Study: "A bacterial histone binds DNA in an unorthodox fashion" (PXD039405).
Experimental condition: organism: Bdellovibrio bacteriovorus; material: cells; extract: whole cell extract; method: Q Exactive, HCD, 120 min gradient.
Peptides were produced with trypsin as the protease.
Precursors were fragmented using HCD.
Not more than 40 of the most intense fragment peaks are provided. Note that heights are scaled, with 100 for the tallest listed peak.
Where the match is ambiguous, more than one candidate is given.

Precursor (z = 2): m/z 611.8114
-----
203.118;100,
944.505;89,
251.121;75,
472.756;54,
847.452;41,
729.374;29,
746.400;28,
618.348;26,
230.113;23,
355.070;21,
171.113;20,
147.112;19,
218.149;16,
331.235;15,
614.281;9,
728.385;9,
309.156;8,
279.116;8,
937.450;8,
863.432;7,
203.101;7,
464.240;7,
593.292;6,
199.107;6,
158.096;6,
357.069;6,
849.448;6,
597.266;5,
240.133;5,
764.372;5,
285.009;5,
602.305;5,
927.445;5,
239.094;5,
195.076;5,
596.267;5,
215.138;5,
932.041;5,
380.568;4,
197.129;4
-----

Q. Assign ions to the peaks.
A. y_1 = 147.112 | int. PT-CO = 171.113 | int. PT = 199.107 | y_2 = 218.149 | int. TQ = 230.113 | a_2 = 251.121 | b_2 = 279.116 | y_3 = 331.235 | y_9-NH3 2+ = 464.240 | y_9 2+ = 472.756 | int. PTQGTE = 614.281 | y_6 = 618.348 | y_7-H2O = 728.385 | y_7-NH3 = 729.374 | y_7 = 746.400 | y_8 = 847.452 | y_9 = 944.505

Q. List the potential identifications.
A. FMPTQGTEIAK (confident)